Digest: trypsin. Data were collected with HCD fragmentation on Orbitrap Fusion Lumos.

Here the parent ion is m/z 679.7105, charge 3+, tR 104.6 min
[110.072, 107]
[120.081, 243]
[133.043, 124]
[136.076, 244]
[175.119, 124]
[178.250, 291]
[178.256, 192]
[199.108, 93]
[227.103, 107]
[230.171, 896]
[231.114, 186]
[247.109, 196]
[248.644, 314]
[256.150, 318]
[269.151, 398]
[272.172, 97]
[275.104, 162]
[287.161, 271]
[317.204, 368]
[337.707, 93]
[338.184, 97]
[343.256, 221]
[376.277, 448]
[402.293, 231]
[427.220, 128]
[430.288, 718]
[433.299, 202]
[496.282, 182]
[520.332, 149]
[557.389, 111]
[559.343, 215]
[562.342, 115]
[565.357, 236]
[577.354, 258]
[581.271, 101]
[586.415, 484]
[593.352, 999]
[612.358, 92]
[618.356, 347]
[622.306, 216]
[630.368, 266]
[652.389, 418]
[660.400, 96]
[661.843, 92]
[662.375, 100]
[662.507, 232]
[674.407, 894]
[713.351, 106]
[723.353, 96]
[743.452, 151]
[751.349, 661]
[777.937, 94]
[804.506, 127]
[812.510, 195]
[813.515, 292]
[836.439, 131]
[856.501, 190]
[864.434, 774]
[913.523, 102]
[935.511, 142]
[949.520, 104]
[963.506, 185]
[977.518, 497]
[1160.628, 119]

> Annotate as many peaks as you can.
376.277 → y(1) +K(+229.16)
433.299 → y(2) +G
520.332 → y(3) +S
577.354 → y(4) +G
674.407 → y(5) +P
337.707 → y(5)++
622.306 → b(4)
751.349 → b(5) +E
864.434 → b(6) +L
977.518 → b(7) +L
559.343 → y(4)-H2O
723.353 → a(5)
836.439 → a(6)
949.520 → a(7)
133.043 → Imm-C(cam)
136.076 → Imm-Y
230.171 → tag ion

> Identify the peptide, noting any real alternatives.
(+229.16)-YGGDELLIC(+57.02)LPGSGK(+229.16) 0.99